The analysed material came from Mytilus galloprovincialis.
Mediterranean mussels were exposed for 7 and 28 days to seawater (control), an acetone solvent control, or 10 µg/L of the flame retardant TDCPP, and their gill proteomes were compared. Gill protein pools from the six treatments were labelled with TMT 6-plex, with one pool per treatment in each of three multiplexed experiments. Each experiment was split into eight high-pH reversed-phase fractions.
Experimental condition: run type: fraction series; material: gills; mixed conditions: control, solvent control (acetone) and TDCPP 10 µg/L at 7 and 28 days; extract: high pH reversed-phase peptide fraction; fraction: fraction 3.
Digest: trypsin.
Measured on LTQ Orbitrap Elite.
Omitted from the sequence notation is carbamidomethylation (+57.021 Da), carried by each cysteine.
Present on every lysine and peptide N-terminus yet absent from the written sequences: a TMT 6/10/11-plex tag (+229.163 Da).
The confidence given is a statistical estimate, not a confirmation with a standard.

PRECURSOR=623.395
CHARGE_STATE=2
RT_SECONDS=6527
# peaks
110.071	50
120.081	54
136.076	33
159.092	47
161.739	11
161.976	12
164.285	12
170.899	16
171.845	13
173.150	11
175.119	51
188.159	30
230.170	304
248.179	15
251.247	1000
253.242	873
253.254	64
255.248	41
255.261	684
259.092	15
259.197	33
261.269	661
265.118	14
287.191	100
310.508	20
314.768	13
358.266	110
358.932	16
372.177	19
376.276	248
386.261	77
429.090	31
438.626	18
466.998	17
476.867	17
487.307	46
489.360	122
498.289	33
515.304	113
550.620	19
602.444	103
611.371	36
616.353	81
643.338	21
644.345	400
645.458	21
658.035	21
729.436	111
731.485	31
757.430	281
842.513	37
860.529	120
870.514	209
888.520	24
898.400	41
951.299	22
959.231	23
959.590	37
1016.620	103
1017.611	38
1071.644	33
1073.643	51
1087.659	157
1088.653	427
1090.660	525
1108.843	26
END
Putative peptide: GDIEILK (45%); else GDLELLK (45%)
Measured neutral mass: 1244.775 Da
What each peak is (best match): 230.170 intact tag; 259.197 a1; 287.191 b1; 358.266 y1-H2O; 376.276 y1; 487.307 a3; 489.360 y2; 515.304 b3; 602.444 y3; 616.353 a4; 644.345 b4; 729.436 a5; 731.485 y4; 757.430 b5; 842.513 a6; 870.514 b6; 959.590 y6